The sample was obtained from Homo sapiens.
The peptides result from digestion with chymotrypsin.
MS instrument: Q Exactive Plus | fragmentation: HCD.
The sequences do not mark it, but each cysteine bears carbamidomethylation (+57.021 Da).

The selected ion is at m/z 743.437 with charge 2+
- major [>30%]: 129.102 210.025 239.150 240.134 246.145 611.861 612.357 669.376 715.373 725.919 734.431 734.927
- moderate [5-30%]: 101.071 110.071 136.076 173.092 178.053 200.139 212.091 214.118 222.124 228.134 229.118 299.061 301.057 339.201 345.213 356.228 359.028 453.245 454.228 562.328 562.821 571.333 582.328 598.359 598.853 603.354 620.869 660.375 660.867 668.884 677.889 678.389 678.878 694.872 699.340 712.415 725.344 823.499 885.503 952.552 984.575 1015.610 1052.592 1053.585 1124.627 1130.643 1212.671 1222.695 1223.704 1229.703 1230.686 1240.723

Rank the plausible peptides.
QKVN(deam)KKLETAVNL
Assignment confidence: 99%

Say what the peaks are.
101.07 (a1); 173.09 (int. TA); 214.12 (int. VN); 228.13 (y2-18); 229.12 (y2-17); 239.15 (b2-18); 240.13 (b2-17); 246.15 (y2); 339.20 (b3-17); 345.21 (y3); 356.23 (b3); 453.25 (b4-18); 454.23 (b4-17); 562.33 (b10-18^2); 562.82 (b10-17^2); 571.33 (b10^2); 582.33 (b5-17); 611.86 (b11-18^2); 612.36 (b11-17^2); 620.87 (b11^2); 668.88 (b12-18^2); 669.38 (b12-17^2); 677.89 (b12^2); 678.39 (b12^2 13C); 734.43 (parent-18^2); 734.93 (parent-17^2); 823.50 (b7-17); 952.55 (b8-17); 1015.61 (y9); 1053.59 (b9-17); 1124.63 (b10-17); 1130.64 (y10); 1212.67 (y11-17); 1223.70 (b11-17); 1229.70 (y11); 1240.72 (b11)

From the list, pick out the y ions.
y2, y3, y9, y10 and y11.